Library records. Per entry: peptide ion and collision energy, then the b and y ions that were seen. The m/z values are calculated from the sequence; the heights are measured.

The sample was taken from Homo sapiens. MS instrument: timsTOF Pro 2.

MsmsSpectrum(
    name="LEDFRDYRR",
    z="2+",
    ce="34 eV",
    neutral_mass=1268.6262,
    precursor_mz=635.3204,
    peaks=[(243.134,41,"b2"),(358.161,15,"b3"),(494.283,56,"y3"),(505.229,37,"b4"),(609.310,30,"y4"),(661.330,64,"b5"),(765.411,14,"y5"),(776.357,100,"b6"),(939.421,29,"b7"),(1095.522,56,"b8")]
)

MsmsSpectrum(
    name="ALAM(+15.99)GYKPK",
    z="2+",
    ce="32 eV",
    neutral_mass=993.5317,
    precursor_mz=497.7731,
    peaks=[(244.166,9,"y2"),(372.261,36,"y3"),(535.324,26,"y4"),(592.345,100,"y5"),(623.286,7,"b6"),(739.381,8,"y6"),(810.418,69,"y7")]
)

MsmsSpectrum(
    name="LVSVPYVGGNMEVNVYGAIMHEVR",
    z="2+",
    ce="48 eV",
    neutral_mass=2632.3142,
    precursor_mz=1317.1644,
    peaks=[(300.192,29,"b3"),(540.289,14,"y4"),(659.376,49,"b6"),(671.329,23,"y5"),(758.445,100,"b7")]
)

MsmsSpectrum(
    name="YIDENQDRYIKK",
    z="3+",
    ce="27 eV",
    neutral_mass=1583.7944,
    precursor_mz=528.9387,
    peaks=[(275.208,24,"y2"),(277.155,23,"b2"),(354.232,21,"y5(2+)"),(392.182,17,"b3"),(411.745,21,"y6(2+)"),(517.731,4,"b8(2+)"),(532.796,37,"y8(2+)"),(597.317,27,"y9(2+)"),(654.831,100,"y10(2+)"),(707.456,18,"y5"),(711.373,71,"y11(2+)"),(950.542,19,"y7"),(1034.454,14,"b8"),(1064.585,10,"y8"),(1310.601,24,"b10")]
)

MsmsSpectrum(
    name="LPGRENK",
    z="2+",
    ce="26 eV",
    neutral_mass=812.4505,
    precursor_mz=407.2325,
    peaks=[(424.267,41,"b4"),(553.309,33,"b5"),(603.321,52,"y5"),(667.352,9,"b6"),(700.374,100,"y6")]
)

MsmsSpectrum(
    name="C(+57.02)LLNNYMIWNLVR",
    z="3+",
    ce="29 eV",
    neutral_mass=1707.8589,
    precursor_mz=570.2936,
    peaks=[(274.122,80,"b2"),(387.271,22,"y3"),(501.249,40,"b4"),(501.314,60,"y4"),(615.292,20,"b5"),(687.394,26,"y5"),(800.478,100,"y6")]
)

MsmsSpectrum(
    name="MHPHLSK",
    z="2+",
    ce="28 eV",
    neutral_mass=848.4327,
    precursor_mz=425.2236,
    peaks=[(234.145,39,"y2"),(269.107,100,"b2"),(347.229,23,"y3"),(484.288,33,"y4"),(503.218,37,"b4"),(581.341,60,"y5")]
)

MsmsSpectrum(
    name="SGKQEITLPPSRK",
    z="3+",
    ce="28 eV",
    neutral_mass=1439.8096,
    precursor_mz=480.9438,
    peaks=[(265.632,72,"b5(2+)"),(292.679,38,"y5(2+)"),(372.698,53,"b7(2+)"),(390.246,60,"y3"),(401.214,100,"b4"),(487.299,53,"y4"),(530.257,56,"b5"),(584.352,79,"y5"),(643.341,81,"b6"),(697.436,34,"y6"),(798.483,63,"y7")]
)